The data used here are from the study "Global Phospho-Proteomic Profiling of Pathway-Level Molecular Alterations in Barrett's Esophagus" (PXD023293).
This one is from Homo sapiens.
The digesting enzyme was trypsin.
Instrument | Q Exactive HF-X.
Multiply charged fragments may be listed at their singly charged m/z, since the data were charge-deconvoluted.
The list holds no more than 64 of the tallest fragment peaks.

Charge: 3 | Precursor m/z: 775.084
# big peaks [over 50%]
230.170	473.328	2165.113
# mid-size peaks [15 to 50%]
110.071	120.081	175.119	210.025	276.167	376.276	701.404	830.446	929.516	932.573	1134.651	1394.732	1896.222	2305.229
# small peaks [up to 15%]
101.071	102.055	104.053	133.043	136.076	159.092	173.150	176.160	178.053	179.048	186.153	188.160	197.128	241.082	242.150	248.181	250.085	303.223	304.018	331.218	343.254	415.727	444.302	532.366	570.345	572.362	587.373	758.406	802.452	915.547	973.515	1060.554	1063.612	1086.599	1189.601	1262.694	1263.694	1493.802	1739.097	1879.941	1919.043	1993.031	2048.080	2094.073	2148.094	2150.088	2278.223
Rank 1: [+229.1629]-TLQEEVMEAMGIK[+229.1629]ETR (99%)
Mods: a TMT 6/10/11-plex tag on the N-terminus and a TMT 6/10/11-plex tag on K13
Calculated mass: 2322.2329 Da
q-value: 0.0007
Species: Homo sapiens
Precursor neutral mass: 2322.230 Da
Order taken from the database: G11-K13
Annotation: 175.119 = y1 +R; 276.167 = y2 +T; 932.573 = y6; 1063.612 = y7 +M; 1134.651 = y8 +A; 1263.694 = y9 +E; 1394.732 = y10 +M; 1493.802 = y11 +V; 1879.941 = y14 +QEE; 1993.031 = y15 +L; 331.218 = b1 +[+229.1629]-T; 444.302 = b2 +L; 572.362 = b3 +Q; 701.404 = b4 +E; 830.446 = b5 +E; 929.516 = b6 +V; 1060.554 = b7 +M; 1189.601 = b8 +E; 1919.043 = b13; 2048.080 = b14 +E; 915.547 = y6-NH3; 303.223 = a1; 802.452 = a5; 101.071 = immonium Q; 102.055 = immonium E; 104.053 = immonium M; 230.170 = tag ion